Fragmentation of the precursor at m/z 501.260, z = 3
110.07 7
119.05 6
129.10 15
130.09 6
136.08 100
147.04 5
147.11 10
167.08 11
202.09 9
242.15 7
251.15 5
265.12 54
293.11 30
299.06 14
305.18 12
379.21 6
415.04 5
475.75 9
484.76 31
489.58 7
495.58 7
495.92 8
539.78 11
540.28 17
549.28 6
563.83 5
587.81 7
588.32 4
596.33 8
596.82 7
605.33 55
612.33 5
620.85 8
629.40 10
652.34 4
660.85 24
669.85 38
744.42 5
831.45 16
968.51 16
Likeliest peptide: YELQHSDKPVGTK
Conf.: 99%
Elemental formula: C66H104N18O22 | Share of listed intensity explained: 84% | Residues the ladder does not order: L3-Q4, P9-V10, G11-T12
Assigned peaks:
  136.08 Imm-Y
  605.33 y11(2+)
  265.12 a2
  669.85 y12(2+)
  484.76 y9(2+)
  293.11 b2
  660.85 y12-H2O(2+)
  540.28 y10-NH3(2+)
  968.51 y9
  831.45 y8
  129.10 y1-H2O
  305.18 y3
  539.78 y10-H2O(2+)
  147.11 y1
  629.40 y6
  475.75 y9-H2O(2+)
  596.33 y11-H2O(2+)
  495.92 p-NH3(3+)+i
  110.07 Imm-H
  495.58 p-NH3(3+)
  596.82 y11-NH3(2+)
  242.15 y5-H2O(2+)
  130.09 y1-NH3
  379.21 internal LQH
  744.42 y7
  251.15 y5(2+)

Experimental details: The analysed material came from Homo sapiens. Frag. method: HCD.